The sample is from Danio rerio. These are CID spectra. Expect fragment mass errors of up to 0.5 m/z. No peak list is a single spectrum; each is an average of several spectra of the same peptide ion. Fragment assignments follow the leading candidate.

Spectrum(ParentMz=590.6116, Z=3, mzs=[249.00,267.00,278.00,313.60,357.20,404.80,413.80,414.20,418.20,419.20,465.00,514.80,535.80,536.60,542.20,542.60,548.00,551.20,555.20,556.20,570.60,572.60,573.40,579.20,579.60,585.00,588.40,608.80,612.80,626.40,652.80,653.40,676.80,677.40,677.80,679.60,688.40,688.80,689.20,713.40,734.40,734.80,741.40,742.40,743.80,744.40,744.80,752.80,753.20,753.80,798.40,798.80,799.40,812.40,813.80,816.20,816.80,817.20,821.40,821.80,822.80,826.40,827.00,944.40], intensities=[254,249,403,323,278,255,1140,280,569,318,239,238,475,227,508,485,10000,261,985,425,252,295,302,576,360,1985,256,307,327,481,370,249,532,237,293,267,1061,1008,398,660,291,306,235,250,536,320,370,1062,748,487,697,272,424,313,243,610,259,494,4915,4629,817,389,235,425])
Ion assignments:
  418.20 y3
  555.20 y4
  626.40 y5
  713.40 y6
  826.40 y7
  413.80 y7(2+)
  688.40 y12(2+)
  752.80 y13(2+)
  821.40 y14(2+)
  548.00 y14(3+)
  742.40 b6
  944.40 b8
  585.00 precursor-H2O(3+)
  556.20 y4 iso1
Peptide matches:
1. KHEAFESDLSAHQDR, probability 99%
Modified residues: none
Formula: C74H112N24O27
Calculated monoisotopic mass: 1768.8129 Da